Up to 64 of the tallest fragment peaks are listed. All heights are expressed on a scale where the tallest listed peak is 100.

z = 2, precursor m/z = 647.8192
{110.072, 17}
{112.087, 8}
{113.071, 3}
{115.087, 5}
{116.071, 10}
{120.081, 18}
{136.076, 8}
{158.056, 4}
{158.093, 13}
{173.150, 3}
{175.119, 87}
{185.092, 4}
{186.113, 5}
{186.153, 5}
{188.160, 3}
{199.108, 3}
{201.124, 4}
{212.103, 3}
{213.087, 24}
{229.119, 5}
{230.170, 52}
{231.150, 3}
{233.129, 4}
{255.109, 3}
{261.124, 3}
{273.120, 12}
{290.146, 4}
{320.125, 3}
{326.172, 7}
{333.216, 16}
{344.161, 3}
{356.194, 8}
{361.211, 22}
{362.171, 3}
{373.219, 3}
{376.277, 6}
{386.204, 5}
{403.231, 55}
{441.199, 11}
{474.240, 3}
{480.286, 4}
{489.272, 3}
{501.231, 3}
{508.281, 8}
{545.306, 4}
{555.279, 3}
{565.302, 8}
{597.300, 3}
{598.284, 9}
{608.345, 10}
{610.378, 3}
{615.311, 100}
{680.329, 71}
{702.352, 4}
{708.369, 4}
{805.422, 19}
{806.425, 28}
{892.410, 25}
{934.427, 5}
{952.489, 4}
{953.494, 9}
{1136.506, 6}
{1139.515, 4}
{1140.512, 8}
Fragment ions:
imm. R-17: 112.09
imm. F: 120.08
y1-17: 158.09
y1: 175.12
int. DP-28: 185.09
int. DL-28: 201.12
int. DP: 213.09
int. DL: 229.12
tag ion: 230.17
y2-17: 273.12
y2: 290.15
int. FGD: 320.13
int. PDL: 326.17
a1: 333.22
b1: 361.21
y3-17: 386.20
y3: 403.23
int. DPDL: 441.20
a2: 480.29
y4-17: 501.23
b2: 508.28
b3: 565.30
y5-18: 597.30
y5-17: 598.28
y5: 615.31
b4: 680.33
b6: 892.41
y8: 934.43
Peptide candidates:
1) [TMT6plex]-MFGDPDLDR (prob. 99%)
Bonds covered: 7 of 8
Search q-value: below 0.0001
From protein: Mitochondrial import inner membrane translocase subunit Tim22 (Tim22, Q8IN78)
Residues: 19-27
Species: Drosophila melanogaster
Precursor neutral mass: 1293.624 Da

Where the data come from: The origin of the sample is Drosophila melanogaster. Experimental condition: extract: iPOND streptavidin pull-down of EdU-labelled nascent chromatin; multiplexed conditions: EdU pulse and thymidine chase replicates. Proteolysis: trypsin. Which fragmentation method? HCD.